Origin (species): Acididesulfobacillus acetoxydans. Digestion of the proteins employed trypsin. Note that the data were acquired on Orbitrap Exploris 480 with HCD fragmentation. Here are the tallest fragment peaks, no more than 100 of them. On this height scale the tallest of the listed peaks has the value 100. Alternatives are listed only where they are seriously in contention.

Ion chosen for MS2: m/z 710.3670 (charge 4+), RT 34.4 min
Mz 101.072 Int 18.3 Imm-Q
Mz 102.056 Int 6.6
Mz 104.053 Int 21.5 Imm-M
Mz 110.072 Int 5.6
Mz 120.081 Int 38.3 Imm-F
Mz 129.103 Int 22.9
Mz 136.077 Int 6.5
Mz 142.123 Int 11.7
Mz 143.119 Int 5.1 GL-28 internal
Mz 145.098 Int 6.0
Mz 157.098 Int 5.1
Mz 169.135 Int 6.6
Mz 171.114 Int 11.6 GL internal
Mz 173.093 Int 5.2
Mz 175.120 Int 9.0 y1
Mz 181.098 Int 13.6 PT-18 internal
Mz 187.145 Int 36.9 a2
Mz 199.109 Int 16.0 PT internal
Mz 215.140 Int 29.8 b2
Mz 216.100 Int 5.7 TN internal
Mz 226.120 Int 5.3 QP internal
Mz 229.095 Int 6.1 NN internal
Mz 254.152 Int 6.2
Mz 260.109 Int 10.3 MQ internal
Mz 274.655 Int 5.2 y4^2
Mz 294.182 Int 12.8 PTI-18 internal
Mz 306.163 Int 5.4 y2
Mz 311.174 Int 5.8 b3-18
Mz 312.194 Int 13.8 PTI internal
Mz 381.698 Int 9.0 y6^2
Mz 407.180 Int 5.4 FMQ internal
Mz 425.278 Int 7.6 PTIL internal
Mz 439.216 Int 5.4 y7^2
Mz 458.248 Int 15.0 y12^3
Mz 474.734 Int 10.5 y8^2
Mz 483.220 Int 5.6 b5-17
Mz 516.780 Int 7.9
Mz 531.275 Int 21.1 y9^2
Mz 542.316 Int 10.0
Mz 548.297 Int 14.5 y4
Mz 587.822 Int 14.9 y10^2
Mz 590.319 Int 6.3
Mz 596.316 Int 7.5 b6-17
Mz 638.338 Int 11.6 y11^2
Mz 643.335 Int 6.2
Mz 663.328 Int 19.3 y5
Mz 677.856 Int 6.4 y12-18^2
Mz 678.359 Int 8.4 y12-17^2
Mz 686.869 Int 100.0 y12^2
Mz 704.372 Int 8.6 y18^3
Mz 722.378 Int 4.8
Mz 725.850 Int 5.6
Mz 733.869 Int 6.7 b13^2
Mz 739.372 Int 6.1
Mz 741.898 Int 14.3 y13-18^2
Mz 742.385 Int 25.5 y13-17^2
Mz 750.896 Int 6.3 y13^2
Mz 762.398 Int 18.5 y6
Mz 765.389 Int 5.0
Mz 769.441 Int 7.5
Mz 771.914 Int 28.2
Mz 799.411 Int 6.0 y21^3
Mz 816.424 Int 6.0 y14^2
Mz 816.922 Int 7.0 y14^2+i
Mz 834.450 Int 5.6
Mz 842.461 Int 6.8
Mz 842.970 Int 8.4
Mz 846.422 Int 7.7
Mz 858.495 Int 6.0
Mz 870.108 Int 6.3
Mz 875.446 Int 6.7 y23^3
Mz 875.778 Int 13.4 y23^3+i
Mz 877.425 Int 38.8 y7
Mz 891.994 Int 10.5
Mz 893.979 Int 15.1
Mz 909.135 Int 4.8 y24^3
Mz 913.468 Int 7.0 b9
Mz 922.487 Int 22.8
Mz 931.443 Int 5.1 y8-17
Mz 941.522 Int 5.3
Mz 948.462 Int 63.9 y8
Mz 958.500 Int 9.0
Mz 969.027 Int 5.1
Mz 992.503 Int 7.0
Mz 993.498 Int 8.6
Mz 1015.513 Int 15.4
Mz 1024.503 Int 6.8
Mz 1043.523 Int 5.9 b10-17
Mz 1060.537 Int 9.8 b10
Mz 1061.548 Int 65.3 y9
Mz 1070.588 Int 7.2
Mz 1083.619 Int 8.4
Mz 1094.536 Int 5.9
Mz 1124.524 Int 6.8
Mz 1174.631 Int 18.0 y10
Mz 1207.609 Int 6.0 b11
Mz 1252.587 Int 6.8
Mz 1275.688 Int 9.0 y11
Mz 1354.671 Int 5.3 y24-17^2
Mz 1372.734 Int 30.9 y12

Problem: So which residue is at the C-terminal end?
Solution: Arginine (R).

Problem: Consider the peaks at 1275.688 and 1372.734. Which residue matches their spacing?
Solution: The step is 97.046; proline (P) has residue mass 97.053 and matches it.

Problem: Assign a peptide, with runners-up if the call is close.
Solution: LTNNGLDKGFFMQPTILADVDNKMR - 99%